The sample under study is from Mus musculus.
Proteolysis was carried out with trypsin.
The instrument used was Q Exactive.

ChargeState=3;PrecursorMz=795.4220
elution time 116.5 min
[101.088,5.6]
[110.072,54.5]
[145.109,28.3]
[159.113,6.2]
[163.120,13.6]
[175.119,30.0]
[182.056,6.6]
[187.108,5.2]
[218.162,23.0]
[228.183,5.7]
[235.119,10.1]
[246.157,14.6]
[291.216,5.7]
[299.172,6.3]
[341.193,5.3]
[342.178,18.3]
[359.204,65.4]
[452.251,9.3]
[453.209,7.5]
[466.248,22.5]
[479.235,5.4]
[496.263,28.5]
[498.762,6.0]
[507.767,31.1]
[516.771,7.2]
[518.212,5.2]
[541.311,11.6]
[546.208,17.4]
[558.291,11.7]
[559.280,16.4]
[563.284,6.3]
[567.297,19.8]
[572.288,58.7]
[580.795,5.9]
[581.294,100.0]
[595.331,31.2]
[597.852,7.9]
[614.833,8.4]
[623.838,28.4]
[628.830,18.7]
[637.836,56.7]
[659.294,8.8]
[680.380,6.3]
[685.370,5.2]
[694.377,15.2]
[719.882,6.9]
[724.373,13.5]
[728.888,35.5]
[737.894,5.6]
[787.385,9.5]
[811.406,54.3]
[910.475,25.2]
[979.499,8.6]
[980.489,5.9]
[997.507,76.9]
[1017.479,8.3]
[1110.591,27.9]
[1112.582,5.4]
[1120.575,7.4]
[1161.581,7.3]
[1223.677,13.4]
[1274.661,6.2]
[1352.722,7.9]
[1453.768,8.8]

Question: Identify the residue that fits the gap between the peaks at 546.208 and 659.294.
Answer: A gap of 113.086 fits leucine or isoleucine (L/I), residue mass 113.084.

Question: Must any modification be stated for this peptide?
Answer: Yes. To report: an iTRAQ 4-plex tag on the N-terminus, phosphorylation on Y3 and an iTRAQ 4-plex tag on K5.

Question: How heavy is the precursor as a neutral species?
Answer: Using (m/z − 1.00728) × 3, the mass is 2383.244 Da.

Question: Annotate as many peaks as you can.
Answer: 175.119 (y1 +R), 359.204 (y3 +PS), 496.263 (y4 +H), 595.331 (y5 +V), 724.373 (y6 +E), 811.406 (y7 +S), 910.475 (y8 +V), 997.507 (y9 +S), 1110.591 (y10 +I), 1223.677 (y11 +L), 1352.722 (y12 +E), 1453.768 (y13 +T), 246.157 (b1 +[+144.1021]-T), 546.208 (b3 +GY[+79.9663]), 659.294 (b4 +I), 466.248 (b5++ +K[+144.1021]), 516.771 (b6++ +T), 1161.581 (b7 +E), 581.294 (b7++), 1274.661 (b8 +L), 637.836 (b8++), 694.377 (b9++ +I), 737.894 (b10++ +S), 341.193 (y3-H2O), 342.178 (y3-NH3), 479.235 (y4-NH3), 979.499 (y9-H2O), 980.489 (y9-NH3), 507.767 (b6-H2O++), 572.288 (b7-H2O++), 628.830 (b8-H2O++), 685.370 (b9-H2O++), 728.888 (b10-H2O++), 218.162 (a1), 518.212 (a3), 159.113 (internal-SV-CO), 187.108 (internal-SV), 235.119 (internal-HP), 453.209 (internal-SEVH), 110.072 (imm. H), 145.109 (whole tag)

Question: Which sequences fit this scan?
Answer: [+144.1021]-TGY[+79.9663]IK[+144.1021]TELISVSEVHPSR [confident, 99%]

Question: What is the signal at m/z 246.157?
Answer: Ion: b1. m/z: 246.157. Corresponds to the first residue (T), charge 1+.